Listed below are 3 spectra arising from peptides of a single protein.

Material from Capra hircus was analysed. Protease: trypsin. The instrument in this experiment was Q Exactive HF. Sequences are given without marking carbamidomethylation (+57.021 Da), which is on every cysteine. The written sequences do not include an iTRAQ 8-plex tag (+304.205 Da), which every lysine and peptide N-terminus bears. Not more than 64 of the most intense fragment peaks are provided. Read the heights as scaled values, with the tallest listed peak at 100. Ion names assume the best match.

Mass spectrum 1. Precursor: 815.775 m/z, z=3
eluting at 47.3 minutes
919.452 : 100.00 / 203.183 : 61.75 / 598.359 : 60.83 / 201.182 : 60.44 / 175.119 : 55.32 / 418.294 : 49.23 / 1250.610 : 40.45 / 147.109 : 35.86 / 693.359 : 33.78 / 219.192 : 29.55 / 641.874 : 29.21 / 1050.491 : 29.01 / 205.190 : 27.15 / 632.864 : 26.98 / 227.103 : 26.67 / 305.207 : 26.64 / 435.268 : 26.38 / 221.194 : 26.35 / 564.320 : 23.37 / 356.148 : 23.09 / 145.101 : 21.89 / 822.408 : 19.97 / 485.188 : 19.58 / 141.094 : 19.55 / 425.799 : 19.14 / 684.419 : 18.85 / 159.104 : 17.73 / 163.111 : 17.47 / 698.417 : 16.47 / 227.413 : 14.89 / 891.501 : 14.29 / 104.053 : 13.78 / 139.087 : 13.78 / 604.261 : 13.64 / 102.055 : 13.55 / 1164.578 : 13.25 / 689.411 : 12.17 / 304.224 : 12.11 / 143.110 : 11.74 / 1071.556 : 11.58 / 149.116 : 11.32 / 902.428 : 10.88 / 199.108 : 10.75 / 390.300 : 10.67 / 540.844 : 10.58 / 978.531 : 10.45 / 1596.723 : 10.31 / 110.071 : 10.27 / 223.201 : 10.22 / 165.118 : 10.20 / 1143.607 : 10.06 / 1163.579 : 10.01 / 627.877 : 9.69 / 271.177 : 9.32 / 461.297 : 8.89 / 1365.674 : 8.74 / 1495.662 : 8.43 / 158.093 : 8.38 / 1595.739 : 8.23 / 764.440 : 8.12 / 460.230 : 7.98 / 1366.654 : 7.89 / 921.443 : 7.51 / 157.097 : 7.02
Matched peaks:
Imm-E	102.055
Imm-M	104.053
y1-NH3	158.093
y1	175.119
int(PE-CO)	199.108
int(PE)	227.103
y2-NH3	271.177
int(PEE)	356.148
a1	390.300
b1	418.294
b2^2	425.799
y3	435.268
y7^2	460.230
int(PEEE)	485.188
b4^2	540.844
y4	564.320
b5^2	598.359
b6-H2O^2	632.864
b6^2	641.874
b7-H2O^2	689.411
y5	693.359
b7^2	698.417
y6	822.408
y7-NH3	902.428
y7	919.452
y8	1050.491
y9	1163.579
y9 13C	1164.578
y10	1250.610
y13	1595.739
Best candidate: LKTEDSLMPEEEFLR (prob. 0.99)

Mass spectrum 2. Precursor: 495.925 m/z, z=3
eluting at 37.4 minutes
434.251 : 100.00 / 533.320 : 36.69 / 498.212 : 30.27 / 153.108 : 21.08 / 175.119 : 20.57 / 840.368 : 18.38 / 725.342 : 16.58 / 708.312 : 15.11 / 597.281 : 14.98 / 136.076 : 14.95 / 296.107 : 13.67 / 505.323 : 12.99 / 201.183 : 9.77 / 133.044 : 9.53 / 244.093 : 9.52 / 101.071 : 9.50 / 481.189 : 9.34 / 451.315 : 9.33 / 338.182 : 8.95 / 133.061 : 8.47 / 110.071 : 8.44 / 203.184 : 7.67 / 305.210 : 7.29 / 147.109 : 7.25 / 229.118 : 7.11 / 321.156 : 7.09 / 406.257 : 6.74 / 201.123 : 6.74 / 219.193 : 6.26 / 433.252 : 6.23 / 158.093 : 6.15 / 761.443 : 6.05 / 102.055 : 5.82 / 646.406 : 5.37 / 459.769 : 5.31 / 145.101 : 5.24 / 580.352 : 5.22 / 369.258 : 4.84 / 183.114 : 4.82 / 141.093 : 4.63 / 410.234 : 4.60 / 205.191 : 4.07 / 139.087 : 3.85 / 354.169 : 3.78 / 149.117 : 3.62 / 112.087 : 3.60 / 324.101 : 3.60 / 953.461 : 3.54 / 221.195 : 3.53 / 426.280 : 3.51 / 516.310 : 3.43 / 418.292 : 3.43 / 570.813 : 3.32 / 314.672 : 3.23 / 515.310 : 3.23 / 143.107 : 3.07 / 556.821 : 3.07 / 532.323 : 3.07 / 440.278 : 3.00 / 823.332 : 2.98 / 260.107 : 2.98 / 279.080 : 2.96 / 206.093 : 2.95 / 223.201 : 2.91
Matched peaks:
Imm-Q	101.071
Imm-E	102.055
Imm-R-NH3	112.087
Imm-C(cam)	133.044
Imm-Y	136.076
y1-NH3	158.093
y1	175.119
int(LD-CO)	201.123
int(LD)	229.118
int(DQ)	244.093
int(VC)	260.107
int(CY-CO)	296.107
y2-NH3	321.156
int(CY)	324.101
y2	338.182
a1	406.257
b1	434.251
y3-NH3	481.189
y3	498.212
a2	505.323
b2-H2O	515.310
b2	533.320
y4	597.281
b3	646.406
y5-NH3	708.312
y5	725.342
b4	761.443
y6-NH3	823.332
y6	840.368
y7	953.461
Best candidate: EVLDQVCYR (prob. 0.99)

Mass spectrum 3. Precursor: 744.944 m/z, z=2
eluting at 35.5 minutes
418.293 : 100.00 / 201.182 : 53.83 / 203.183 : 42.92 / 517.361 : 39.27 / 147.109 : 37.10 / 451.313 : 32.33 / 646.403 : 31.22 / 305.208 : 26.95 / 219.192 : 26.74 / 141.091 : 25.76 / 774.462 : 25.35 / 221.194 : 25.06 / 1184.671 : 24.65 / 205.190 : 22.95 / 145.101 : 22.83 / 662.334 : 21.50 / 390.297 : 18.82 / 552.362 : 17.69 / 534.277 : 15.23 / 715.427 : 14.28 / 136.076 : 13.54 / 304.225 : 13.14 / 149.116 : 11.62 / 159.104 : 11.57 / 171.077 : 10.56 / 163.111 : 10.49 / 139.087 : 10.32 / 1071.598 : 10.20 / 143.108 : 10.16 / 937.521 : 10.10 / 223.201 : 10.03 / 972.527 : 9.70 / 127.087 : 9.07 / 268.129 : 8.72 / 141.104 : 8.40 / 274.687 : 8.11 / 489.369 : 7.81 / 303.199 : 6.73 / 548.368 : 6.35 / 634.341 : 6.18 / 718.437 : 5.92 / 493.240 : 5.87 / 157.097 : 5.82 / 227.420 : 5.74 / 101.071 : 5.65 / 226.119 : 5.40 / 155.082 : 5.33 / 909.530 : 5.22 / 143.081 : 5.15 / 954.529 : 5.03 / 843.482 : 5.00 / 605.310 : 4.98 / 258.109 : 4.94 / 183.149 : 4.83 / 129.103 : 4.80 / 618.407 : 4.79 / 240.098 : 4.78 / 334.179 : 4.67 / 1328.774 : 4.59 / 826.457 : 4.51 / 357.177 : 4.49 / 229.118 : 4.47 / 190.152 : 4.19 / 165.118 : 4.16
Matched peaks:
Imm-Q	101.071
Imm-Y	136.076
whole tag	305.208
int(VEQ)	357.177
a1	390.297
b1	418.293
y1	451.313
a2	489.369
b2	517.361
y2	552.362
a3	618.407
b3	646.403
y3	715.427
b4	774.462
y4-NH3	826.457
y4	843.482
a5	909.530
b5	937.521
y5	972.527
y6	1071.598
Best candidate: LVEQYTK (prob. 0.99)

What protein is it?
Splicing factor 3A subunit 1 (SF3A1, A0A452F5T9).

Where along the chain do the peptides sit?
LVEQYTK (211-217), EVLDQVCYR (238-246), LKTEDSLMPEEEFLR (685-699).

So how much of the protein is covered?
Of 808 residues, they cover 31 (4%).